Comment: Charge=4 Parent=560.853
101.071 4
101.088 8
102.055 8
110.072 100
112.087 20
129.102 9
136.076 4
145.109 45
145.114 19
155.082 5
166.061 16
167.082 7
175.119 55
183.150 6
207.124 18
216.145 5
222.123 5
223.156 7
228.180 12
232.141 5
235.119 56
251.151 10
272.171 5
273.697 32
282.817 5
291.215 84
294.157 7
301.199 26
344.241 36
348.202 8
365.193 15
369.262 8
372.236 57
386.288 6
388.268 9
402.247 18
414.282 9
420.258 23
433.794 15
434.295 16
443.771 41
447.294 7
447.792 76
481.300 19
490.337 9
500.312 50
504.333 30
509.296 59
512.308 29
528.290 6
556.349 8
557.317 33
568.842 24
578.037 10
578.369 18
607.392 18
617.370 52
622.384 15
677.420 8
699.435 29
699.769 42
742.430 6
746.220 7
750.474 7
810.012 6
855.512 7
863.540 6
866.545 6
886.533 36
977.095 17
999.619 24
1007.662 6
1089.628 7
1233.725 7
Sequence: [iTRAQ4plex]-AGVHIK[iTRAQ4plex]LPHLGK[iTRAQ4plex]HEK[iTRAQ4plex]
Confidence: 0.99
PTMs: an iTRAQ 4-plex tag on the N-terminus, an iTRAQ 4-plex tag on K6, an iTRAQ 4-plex tag on K12 and an iTRAQ 4-plex tag on K15
Chemical formula: C92[13C]12H174N28[15N]4O22
Theoretical neutral mass: 2239.3764 Da
Bonds covered: 12 of 14
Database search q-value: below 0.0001
Protein match: Creatine kinase B-type (Ckb, Q04447)
Location: 293-307
Protein's organism: Mus musculus
Measured neutral mass: 2239.383 Da
Ions assigned:
* 102.055 = imm E
* 110.072 = imm H
* 145.109 = whole tag
* 207.124 = internal-PH-CO
* 216.145 = b1
* 223.156 = internal-HI-CO
* 235.119 = internal-PH
* 251.151 = internal-HI
* 291.215 = y1
* 294.157 = internal-GVH
* 344.241 = a3
* 348.202 = internal-LPH
* 372.236 = b3
* 386.288 = internal-IK[iTRAQ4plex]
* 402.247 = y2-H2O
* 420.258 = y2
* 443.771 = y5++
* 447.792 = b6++
* 481.300 = a4
* 500.312 = y6++
* 504.333 = b7++
* 509.296 = b4
* 556.349 = precursor-H2O++++
* 557.317 = y3
* 568.842 = y7++
* 578.037 = y11+++
* 578.369 = y11+++ M+1
* 617.370 = y8++
* 622.384 = b5
* 677.420 = internal-PHLGK[iTRAQ4plex]
* 810.012 = y10++
* 866.545 = y11++
* 886.533 = y5
* 999.619 = y6
* 1007.662 = b7
* 1233.725 = y8

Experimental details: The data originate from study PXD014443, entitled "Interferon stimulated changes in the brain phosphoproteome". Origin (species): Mus musculus. Experimental condition: material: primary astrocytes; extract: singly phosphorylated peptides; fraction: 2. The protein sample was treated with trypsin for digestion. MS/MS acquired on Q Exactive.